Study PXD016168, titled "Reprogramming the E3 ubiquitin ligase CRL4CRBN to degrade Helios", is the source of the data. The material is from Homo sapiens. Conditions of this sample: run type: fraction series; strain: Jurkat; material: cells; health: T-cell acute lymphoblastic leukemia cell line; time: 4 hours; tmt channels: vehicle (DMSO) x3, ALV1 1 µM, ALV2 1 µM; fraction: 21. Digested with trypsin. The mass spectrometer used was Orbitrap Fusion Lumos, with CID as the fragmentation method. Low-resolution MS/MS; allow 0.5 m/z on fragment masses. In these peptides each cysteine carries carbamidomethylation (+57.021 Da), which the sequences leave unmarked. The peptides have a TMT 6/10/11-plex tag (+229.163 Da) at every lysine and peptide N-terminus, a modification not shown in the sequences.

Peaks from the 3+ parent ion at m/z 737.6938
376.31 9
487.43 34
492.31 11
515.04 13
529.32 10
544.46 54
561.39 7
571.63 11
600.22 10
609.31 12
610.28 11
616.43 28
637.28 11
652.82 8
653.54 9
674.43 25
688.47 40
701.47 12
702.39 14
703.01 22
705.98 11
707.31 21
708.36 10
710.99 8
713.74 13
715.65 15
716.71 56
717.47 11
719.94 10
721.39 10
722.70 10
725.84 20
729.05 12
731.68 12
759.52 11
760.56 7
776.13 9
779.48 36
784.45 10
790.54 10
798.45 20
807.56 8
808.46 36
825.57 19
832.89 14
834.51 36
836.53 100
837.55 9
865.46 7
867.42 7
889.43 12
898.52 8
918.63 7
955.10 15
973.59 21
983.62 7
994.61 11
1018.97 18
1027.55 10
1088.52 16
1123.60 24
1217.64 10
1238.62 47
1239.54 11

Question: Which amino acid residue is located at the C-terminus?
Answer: Arginine [R].

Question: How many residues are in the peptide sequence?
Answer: 16 amino acid residues.

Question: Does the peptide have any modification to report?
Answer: Modifications to report: none.

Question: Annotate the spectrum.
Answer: 836.53 -> y(7), 716.71 -> b(10)^2+, 544.46 -> b(3), 1238.62 -> b(8), 688.47 -> b(9)^2+, 808.46 -> b(5), 779.48 -> y(6), 834.51 -> y(13)^2+, 487.43 -> y(8)^2+, 616.43 -> y(5), 1123.60 -> b(7), 973.59 -> y(8), 798.45 -> b(11)^2+, 1018.97 -> b(15)^2+, 1088.52 -> y(9), 955.10 -> b(14)^2+, 832.89 -> b(12)-H2O^2+, 702.39 -> y(11)^2+, 889.43 -> b(13)-H2O^2+, 609.31 -> y(10)^2+, 1239.54 -> b(8) 13C, 994.61 -> b(6), 529.32 -> y(4), 1217.64 -> y(10), 837.55 -> y(7) 13C, 898.52 -> b(13)^2+

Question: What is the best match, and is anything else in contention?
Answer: AQDYTWEDHGYSLIQR
How sure: very strong, 99%
Alternatives: n/a

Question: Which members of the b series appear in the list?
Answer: b3, b5, b6, b7, b8, b9, b10, b11, b13, b14 and b15.

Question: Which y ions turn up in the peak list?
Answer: y4, y5, y6, y7, y8, y9, y10, y11 and y13.

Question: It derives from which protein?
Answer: Sestrin-2 (SESN2, P58004), residues 339 to 354.

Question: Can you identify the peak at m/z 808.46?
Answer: It is b(5) at m/z 808.46: the first 5 residues (AQDYT), charge 1+.